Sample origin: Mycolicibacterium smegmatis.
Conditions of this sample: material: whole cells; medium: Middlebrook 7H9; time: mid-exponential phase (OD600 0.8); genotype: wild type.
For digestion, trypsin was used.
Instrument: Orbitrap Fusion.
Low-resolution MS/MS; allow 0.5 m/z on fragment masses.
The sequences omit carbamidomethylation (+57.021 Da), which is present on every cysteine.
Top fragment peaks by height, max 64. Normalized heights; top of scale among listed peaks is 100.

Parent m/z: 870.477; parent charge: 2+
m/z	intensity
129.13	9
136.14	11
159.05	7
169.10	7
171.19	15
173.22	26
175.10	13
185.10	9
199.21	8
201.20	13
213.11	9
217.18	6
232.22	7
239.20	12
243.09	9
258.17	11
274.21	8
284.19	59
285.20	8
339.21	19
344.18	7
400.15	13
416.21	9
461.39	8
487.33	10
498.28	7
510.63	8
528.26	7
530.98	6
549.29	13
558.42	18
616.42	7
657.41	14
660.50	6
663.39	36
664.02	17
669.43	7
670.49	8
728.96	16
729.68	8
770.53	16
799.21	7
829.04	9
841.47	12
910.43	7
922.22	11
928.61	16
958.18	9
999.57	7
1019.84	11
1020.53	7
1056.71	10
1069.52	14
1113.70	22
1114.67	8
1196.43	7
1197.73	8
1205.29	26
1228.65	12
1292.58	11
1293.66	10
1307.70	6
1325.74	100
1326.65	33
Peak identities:
  175.10 y1 +R
  232.22 y2 +G
  416.21 y4 +AI
  487.33 y5 +A
  558.42 y6 +A
  657.41 y7 +V
  770.53 y8 +L
  841.47 y9 +A
  928.61 y10 +S
  999.57 y11 +A
  1056.71 y12 +G
  1113.70 y13 +G
  1228.65 y14 +D
  1325.74 y15 +P
  663.39 y15++
  728.96 y16++ +M
  171.19 b2 +IG
  284.19 b3 +L
  910.43 y10-H2O
  1307.70 y15-H2O
  1114.67 y13 13C
  1326.65 y15 13C
Proposed sequence: IGLMPDGGASALVAAAIGR
Est. probability: 0.99
Formula: C75H130N22O23S
Monoisotopic mass: 1738.9400 Da
Share of listed intensity explained: 51%
Bonds covered: 16 of 18
From protein: Enoyl-CoA hydratase PaaB (MSMEG_5185, A0R2P3)
Protein positions: 152-170
Protein's organism: Mycolicibacterium smegmatis
Observed mass: 1738.939 Da